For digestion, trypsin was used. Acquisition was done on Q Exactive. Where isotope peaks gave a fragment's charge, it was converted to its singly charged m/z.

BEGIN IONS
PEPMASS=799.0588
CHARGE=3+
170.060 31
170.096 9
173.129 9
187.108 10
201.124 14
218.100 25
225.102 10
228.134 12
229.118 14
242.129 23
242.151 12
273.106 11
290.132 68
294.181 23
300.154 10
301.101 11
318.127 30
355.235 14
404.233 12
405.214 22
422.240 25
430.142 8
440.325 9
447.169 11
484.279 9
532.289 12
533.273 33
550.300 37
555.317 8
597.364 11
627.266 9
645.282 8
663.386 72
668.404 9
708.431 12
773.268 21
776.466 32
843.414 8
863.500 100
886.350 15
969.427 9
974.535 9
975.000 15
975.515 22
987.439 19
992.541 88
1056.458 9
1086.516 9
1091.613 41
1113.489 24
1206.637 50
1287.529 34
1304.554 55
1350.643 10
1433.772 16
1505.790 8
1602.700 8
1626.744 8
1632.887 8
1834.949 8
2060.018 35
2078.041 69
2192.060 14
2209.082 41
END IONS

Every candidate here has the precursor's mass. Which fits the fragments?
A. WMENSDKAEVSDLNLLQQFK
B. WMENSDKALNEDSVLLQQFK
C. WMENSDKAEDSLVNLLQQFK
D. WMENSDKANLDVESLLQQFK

Candidate D.

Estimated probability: 0.99
Assignments: 173.129: internal-SL-CO; 201.124: internal-SL; 228.134: internal-NL; 229.118: internal-LD; 242.151: internal-LQ; 290.132: a2; 294.181: y2; 318.127: b2; 355.235: internal-LLQ; 405.214: y3-NH3; 422.240: y3; 447.169: b3; 532.289: y4-H2O; 533.273: y4-NH3; 550.300: y4; 663.386: y5; 776.466: y6; 863.500: y7; 974.535: y8-H2O; 975.000: y17++; 975.515: y8-NH3; 992.541: y8; 1091.613: y9; 1206.637: y10; 1287.529: b11-NH3; 1304.554: b11; 1433.772: y12; 1632.887: y14; 1834.949: y16; 2060.018: y18-H2O; 2078.041: y18; 2192.060: y19-NH3; 2209.082: y19